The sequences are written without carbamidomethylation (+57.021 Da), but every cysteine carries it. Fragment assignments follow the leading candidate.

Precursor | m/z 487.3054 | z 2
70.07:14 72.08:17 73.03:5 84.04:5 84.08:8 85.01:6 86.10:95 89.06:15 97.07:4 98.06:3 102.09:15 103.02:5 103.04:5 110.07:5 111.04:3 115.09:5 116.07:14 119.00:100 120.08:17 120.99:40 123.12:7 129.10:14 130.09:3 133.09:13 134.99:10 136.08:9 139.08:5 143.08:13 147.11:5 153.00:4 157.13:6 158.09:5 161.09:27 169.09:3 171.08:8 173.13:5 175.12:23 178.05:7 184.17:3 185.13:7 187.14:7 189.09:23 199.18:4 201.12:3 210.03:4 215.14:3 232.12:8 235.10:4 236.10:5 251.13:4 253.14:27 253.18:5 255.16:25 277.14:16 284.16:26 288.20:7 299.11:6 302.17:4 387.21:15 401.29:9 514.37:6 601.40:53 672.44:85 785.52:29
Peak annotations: y1 (175.12), y2 (288.20), y3 (401.29), y4 (514.37), y5 (601.40), y6 (672.44), y7 (785.52), b2 (189.09), b3 (302.17), y1-NH3 (158.09), b2-H2O (171.08), b3-H2O (284.16), a2 (161.09), int IA-CO (157.13), int SL-CO (173.13), int IA (185.13), int TI-CO (187.14), int SL (201.12), int TI (215.14), Imm-L/I (86.10)
Leading candidate: STIASLLLR
Confidence: confident, 99%
Mods: none; Formula: C43H80N12O13; Monoisotopic mass: 972.5968 Da; Bond coverage: 7 of 8; Protein's organism: Saccharomyces cerevisiae

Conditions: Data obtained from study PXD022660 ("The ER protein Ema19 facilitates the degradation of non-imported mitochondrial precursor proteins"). Species listed for the study: Chlamydomonas reinhardtii and Saccharomyces cerevisiae. The study asks how the ER membrane protein Ema19 affects the fate of mitochondrial precursor proteins that fail to be imported in yeast. Sample conditions: material: cell lysate; medium: full medium with 2% glucose; extract: GFP-Trap co-immunoprecipitation, on-bead tryptic digest. Enzyme used for proteolysis: trypsin. These spectra were measured on Q Exactive HF. Peaks come from MaxQuant's processed lists, in which most multiply charged fragments are given as 1+.